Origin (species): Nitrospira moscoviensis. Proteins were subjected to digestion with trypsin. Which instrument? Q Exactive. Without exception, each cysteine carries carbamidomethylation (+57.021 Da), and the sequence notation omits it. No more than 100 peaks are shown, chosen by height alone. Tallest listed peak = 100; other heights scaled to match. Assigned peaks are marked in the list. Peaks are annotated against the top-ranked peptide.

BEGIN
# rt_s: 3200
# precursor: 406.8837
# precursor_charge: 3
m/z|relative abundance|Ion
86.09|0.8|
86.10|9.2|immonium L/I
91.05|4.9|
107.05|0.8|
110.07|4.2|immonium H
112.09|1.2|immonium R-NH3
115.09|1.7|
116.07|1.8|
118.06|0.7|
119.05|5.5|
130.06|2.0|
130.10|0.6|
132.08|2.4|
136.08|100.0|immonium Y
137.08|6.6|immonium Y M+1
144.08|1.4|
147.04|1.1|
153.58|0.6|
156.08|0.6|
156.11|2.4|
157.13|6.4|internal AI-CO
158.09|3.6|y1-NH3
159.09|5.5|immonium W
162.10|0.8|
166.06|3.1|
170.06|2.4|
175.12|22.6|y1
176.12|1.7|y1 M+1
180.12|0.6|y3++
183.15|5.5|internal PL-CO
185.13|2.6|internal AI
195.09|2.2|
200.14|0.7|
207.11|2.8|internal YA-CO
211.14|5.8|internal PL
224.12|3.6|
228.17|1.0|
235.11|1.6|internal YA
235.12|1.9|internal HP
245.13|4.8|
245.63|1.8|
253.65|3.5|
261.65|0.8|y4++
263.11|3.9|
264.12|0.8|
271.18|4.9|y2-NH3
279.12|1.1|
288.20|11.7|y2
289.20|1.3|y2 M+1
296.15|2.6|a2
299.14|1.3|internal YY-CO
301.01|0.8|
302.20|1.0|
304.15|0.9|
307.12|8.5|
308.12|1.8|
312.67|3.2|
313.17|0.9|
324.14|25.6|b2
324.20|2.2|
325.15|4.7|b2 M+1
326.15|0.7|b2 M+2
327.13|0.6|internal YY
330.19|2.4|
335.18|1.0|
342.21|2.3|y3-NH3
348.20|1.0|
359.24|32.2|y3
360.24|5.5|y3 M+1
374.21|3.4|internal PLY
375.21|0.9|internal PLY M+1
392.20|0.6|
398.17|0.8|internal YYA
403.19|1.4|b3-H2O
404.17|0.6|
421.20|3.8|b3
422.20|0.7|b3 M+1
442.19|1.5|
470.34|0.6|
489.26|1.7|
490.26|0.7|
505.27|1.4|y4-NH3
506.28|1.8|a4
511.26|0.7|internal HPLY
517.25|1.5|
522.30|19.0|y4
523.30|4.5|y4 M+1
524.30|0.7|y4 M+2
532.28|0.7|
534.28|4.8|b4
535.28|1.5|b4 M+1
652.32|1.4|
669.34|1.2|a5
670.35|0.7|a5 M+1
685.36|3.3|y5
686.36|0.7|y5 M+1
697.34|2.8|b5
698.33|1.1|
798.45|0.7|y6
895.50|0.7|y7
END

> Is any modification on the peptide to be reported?
No, there is none to report.

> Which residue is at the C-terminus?
Arginine (R).

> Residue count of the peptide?
The peptide is 9 residues long.

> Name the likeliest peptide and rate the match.
WHPLYYAIR (confidence 99%)

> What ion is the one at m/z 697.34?
At m/z 697.34: b5, corresponding to the first 5 residues (WHPLY), charge 1+.